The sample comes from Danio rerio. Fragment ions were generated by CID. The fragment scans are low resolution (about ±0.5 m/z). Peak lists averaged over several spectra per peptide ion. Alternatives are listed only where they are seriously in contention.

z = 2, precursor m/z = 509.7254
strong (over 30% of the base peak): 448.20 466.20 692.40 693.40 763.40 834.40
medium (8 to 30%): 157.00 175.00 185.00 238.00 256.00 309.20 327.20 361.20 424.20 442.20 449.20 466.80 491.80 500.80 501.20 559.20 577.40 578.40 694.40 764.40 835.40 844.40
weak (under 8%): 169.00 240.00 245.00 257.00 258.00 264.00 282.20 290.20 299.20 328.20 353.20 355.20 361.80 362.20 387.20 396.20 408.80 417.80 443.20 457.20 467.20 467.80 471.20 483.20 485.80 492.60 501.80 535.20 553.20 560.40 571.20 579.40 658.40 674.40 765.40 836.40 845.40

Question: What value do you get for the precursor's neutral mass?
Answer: 1017.436 Da = 2 × (m/z − 1.00728).

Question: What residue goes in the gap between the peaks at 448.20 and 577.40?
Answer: The match is glutamate (E): gap 129.20, residue mass 129.04.

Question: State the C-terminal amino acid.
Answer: Arginine [R].

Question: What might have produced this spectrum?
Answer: SPAADESADR
Chance of being right: 99%

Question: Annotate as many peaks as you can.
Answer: 157.00 -> a_2 or y_1-H2O, 175.00 -> y_1, 185.00 -> b_2, 238.00 -> b_3-H2O, 256.00 -> b_3, 290.20 -> y_2, 299.20 -> a_4, 309.20 -> b_4-H2O, 327.20 -> b_4, 361.20 -> y_3, 424.20 -> b_5-H2O, 442.20 -> b_5, 443.20 -> b_5 isotope, 448.20 -> y_4, 449.20 -> y_4 isotope, 466.20 -> y_9 2+, 500.80 -> precursor-H2O 2+, 553.20 -> b_6-H2O, 559.20 -> y_5-H2O, 571.20 -> b_6, 577.40 -> y_5, 578.40 -> y_5 isotope, 658.40 -> b_7, 674.40 -> y_6-H2O, 692.40 -> y_6, 693.40 -> y_6 isotope, 763.40 -> y_7, 764.40 -> y_7 isotope, 834.40 -> y_8, 835.40 -> y_8 isotope, 844.40 -> b_9, 845.40 -> b_9 isotope

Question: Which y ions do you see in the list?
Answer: y1, y2, y3, y4, y5, y6, y7, y8 and y9.

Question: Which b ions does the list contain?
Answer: b2, b3, b4, b5, b6, b7 and b9.

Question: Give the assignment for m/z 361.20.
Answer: The signal at m/z 361.20 corresponds to y_3, namely the last 3 residues (ADR), charge 1+.